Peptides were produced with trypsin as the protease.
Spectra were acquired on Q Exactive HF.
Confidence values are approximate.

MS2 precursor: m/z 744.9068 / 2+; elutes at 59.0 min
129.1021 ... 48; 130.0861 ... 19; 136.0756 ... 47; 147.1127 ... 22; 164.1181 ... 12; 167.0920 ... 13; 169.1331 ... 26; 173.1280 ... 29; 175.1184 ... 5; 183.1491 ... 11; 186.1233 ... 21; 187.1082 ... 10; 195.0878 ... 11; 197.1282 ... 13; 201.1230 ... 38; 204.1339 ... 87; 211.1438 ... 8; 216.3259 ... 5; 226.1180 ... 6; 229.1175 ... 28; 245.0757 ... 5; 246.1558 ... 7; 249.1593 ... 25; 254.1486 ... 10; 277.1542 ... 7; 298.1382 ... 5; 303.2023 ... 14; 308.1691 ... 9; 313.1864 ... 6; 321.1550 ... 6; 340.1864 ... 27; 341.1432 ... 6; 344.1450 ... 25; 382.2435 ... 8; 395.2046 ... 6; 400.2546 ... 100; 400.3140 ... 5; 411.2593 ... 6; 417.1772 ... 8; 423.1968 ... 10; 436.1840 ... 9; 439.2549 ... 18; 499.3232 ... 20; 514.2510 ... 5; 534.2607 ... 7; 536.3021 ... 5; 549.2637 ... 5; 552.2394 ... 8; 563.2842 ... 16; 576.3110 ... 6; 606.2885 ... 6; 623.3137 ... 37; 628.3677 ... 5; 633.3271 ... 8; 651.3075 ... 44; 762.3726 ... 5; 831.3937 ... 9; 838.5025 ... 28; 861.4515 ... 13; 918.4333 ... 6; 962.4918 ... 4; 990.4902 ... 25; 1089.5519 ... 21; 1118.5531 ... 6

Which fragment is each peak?
y4 at 400.2546 | y2 at 204.1339 | y1-H2O at 129.1021 | b6 at 651.3075 | a2 at 201.1230 | a6 at 623.3137 | y8 at 838.5025 | b2 at 229.1175 | int PIE at 340.1864 | int VP-CO at 169.1331 | b9 at 990.4902 | b3 at 344.1450 | y1 at 147.1127 | b10 at 1089.5519 | y2-H2O at 186.1233 | y5 at 499.3232 | y1-NH3 at 130.0861 | int PIEV at 439.2549 | y3 at 303.2023 | b8 at 861.4515 | int VP at 197.1282 | int GH-CO at 167.0920 | int GH at 195.0878 | int PI-CO at 183.1491 | int PVG at 254.1486 | y2-NH3 at 187.1082 | int DLGH at 423.1968 | int LGH at 308.1691 | y4-H2O at 382.2435 | int PI at 211.1438 | b5 at 514.2510 | int ED at 245.0757 | y6 at 628.3677 | a9 at 962.4918

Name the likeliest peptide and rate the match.
VEDLGHPIEVPVGK
Probability correct: 0.99

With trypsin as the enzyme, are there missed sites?
Missed sites: 0.